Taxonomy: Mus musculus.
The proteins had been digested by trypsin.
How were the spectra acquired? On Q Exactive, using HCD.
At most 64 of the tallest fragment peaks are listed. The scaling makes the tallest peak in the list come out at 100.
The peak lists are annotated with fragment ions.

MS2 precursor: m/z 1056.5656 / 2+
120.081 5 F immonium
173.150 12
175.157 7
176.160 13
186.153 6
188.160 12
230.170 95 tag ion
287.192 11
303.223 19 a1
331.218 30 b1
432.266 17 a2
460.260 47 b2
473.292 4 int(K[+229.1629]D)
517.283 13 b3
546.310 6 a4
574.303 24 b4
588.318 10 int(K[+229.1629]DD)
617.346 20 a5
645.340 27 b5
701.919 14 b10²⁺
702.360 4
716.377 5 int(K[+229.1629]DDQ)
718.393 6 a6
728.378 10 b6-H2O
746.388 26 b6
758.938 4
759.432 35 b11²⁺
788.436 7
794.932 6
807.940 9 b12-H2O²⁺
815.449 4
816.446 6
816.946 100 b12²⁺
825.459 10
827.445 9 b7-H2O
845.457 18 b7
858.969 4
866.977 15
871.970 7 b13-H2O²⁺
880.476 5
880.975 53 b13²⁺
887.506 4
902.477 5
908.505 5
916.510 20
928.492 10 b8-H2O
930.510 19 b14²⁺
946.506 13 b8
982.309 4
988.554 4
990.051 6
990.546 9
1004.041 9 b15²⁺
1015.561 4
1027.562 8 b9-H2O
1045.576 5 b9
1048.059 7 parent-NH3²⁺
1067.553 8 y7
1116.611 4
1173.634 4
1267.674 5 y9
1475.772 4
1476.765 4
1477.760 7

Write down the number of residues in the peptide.
16 amino acid residues.

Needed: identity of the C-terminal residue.
Serine, i.e. S.

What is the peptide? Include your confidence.
[+229.1629]-TEGGATVTVK[+229.1629]DDQVFS
Confidence: 99%
Next best: none found

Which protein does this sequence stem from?
Myosin-4 (Myh4, Q5SX39), residues 64 to 79.

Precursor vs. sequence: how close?
The m/z should be 1056.5649 in theory, so the error is +0.7 ppm.

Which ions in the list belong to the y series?
y7 and y9.